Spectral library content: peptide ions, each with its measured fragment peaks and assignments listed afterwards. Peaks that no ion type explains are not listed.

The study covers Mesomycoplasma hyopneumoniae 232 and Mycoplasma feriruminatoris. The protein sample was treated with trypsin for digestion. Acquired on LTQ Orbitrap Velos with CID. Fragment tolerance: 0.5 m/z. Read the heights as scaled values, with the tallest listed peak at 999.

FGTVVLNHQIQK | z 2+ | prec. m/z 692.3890
258.09 117 y2-NH3
288.12 165 b3-H2O
306.16 101 b3
387.16 192 b4-H2O
486.23 137 b5-H2O
516.26 146 y4
539.88 165 y9^2
581.49 336 y10-H2O^2
590.41 223 y10^2
599.40 125 b6-H2O
618.97 309 y11^2
653.35 373 y5
654.34 127 y5 13C
750.43 108 y6-NH3
767.38 713 y6
768.38 178 y6 13C
863.49 147 y7-NH3
868.43 171 b8
880.46 999 y7
881.52 303 y7 13C
962.49 115 y8-NH3
979.52 793 y8
980.53 328 y8 13C
996.49 142 b9
997.49 103 b9 13C
1078.57 106 y9
1109.54 319 b10
1110.57 138 b10 13C
1237.69 213 b11
1238.72 146 b11 13C
Probability: 99%